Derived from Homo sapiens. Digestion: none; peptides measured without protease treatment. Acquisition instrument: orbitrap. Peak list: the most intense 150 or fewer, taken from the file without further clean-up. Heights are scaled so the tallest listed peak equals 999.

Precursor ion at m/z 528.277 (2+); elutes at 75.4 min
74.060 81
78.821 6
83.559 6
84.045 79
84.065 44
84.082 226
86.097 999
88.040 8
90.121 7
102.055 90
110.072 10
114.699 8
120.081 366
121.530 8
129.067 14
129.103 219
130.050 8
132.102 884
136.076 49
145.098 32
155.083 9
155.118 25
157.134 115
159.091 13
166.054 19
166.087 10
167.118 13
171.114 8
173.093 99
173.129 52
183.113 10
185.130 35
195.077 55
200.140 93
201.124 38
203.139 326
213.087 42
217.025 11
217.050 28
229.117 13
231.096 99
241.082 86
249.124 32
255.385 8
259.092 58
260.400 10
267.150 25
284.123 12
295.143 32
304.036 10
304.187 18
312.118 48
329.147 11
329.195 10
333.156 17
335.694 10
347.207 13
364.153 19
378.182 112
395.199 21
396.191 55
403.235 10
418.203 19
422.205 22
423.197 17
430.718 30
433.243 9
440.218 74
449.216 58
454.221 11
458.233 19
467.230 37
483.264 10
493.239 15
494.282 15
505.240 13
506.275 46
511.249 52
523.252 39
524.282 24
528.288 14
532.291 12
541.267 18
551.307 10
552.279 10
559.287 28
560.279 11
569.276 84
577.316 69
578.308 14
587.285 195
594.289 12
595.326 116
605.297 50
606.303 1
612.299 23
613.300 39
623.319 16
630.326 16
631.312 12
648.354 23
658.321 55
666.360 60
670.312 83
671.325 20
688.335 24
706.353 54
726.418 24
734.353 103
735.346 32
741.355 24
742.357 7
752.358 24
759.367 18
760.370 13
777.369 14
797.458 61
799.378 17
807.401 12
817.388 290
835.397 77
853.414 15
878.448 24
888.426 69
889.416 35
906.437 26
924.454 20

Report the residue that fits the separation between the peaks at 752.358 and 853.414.
The interval measures 101.056 and matches threonine (T), residue mass 101.048.

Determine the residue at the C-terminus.
L/I (leucine or isoleucine).

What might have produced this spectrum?
EEAKFFTAI (99%)

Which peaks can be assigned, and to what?
74.060: imm(T), 84.045: imm(E-H2O), 84.082: imm(K-NH3), 86.097: imm(L/I), 102.055: a1, 120.081: imm(F), 132.102: y1, 145.098: TA-CO internal, 155.083: TA-H2O internal, 173.093: TA internal, 185.130: y2-H2O, 200.140: AK internal, 203.139: y2, 231.096: a2, 241.082: b2-H2O, 249.124: FT internal, 259.092: b2, 267.150: FF-CO internal, 295.143: FF internal, 304.187: y3, 312.118: b3-H2O, 347.207: AKF internal, 378.182: FFT-H2O internal, 396.191: FFT internal, 418.203: b7-H2O++, 433.243: y4-H2O, 440.218: b4-H2O, 454.221: b8-NH3++, 458.233: b4, 467.230: FFTA internal, 587.285: b5-H2O, 605.297: b5, 606.303: b5 M+1, 726.418: y6, 734.353: b6-H2O, 735.346: b6-NH3, 752.358: b6, 797.458: y7, 835.397: b7-H2O, 853.414: b7, 906.437: b8-H2O, 924.454: b8